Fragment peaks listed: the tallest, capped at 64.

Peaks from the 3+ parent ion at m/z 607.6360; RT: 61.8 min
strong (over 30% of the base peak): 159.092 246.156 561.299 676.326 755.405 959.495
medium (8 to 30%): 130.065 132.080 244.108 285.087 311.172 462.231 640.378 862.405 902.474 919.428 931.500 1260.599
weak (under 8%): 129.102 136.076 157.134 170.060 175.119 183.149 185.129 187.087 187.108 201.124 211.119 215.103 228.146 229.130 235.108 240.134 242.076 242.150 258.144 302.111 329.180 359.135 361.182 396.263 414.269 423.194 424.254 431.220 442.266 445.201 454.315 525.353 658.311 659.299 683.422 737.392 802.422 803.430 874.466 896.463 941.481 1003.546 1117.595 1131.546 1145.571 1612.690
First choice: ARILADDFGWDVTDAR
How sure: 99%
PTMs: none
Elemental formula: C80H121N23O26
Monoisotopic mass: 1819.8853 Da
Error: +0.5 ppm
Share of listed intensity explained: 84%
Backbone bonds with an ion: 13 of 15
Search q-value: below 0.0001
Source protein: Elongation factor 2 (SMACR_00852, A0A8S9A7J5)
Fragment annotation: 175.119 is y_1, 246.156 is y_2, 361.182 is y_3, 462.231 is y_4, 561.299 is y_5, 676.326 is y_6, 862.405 is y_7, 919.428 is y_8, 228.146 is b_2, 454.315 is b_4, 525.353 is b_5, 640.378 is b_6, 755.405 is b_7, 902.474 is b_8, 959.495 is b_9, 1145.571 is b_10, 1260.599 is b_11, 229.130 is y_2-NH3, 445.201 is y_4-NH3, 658.311 is y_6-H2O, 659.299 is y_6-NH3, 423.194 is y_7-NH3++, 211.119 is b_2-NH3, 737.392 is b_7-H2O, 941.481 is b_9-H2O, 931.500 is a_9, 157.134 is int LA-CO, 185.129 is int LA, 187.108 is int DV-CO, 201.124 is int VT, 215.103 is int DV, 244.108 is int GW, 359.135 is int GWD, 159.092 is imm W

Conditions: The specimen is from Sordaria macrospora. The peptides come from proteins digested with trypsin.